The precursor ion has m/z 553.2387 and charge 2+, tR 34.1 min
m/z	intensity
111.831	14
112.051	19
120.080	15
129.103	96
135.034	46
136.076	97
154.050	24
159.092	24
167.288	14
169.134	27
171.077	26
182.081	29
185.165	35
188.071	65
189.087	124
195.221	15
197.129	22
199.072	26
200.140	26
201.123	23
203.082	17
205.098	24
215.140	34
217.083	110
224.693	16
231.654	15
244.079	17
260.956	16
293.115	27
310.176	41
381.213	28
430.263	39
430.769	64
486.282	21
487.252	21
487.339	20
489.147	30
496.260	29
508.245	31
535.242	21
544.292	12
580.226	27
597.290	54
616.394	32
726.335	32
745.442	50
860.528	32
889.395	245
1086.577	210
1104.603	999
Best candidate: SEYESEAKY (99%)
PTMs: none | Share of listed intensity explained: 25% | Bonds covered: 6 of 8 | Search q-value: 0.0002 | Protein: HAUS augmin-like complex subunit 1 (HAUS1, Q96CS2) | Organism: Homo sapiens | Precursor neutral mass: 1104.463 Da | Stretches of unproven order: S1-E2, S5-E6
Annotated peaks:
111.831	14	unassigned
112.051	19	unassigned
120.080	15	unassigned
129.103	96	unassigned
135.034	46	unassigned
136.076	97	Imm-Y
154.050	24	unassigned
159.092	24	unassigned
167.288	14	unassigned
169.134	27	unassigned
171.077	26	unassigned
182.081	29	y1
185.165	35	unassigned
188.071	65	unassigned
189.087	124	a2
195.221	15	unassigned
197.129	22	unassigned
199.072	26	b2-H2O
200.140	26	unassigned
201.123	23	unassigned
203.082	17	unassigned
205.098	24	unassigned
215.140	34	unassigned
217.083	110	b2
224.693	16	unassigned
231.654	15	unassigned
244.079	17	unassigned
260.956	16	unassigned
293.115	27	unassigned
310.176	41	y2
381.213	28	y3
430.263	39	unassigned
430.769	64	unassigned
486.282	21	unassigned
487.252	21	unassigned
487.339	20	unassigned
489.147	30	unassigned
496.260	29	unassigned
508.245	31	unassigned
535.242	21	unassigned
544.292	12	unassigned
580.226	27	unassigned
597.290	54	y5
616.394	32	unassigned
726.335	32	y6
745.442	50	unassigned
860.528	32	unassigned
889.395	245	y7
1086.577	210	unassigned
1104.603	999	unassigned

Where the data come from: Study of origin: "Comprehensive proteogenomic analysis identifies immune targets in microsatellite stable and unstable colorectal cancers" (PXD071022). Origin (species): Homo sapiens. Sample conditions: material: primary tumor tissue (large intestine); clinical group: colorectal adenocarcinoma; extract: HLA class I peptides (W6/32 immunoprecipitation). Data were acquired on peptides that had not been treated with a protease. MS used: Orbitrap Ascend.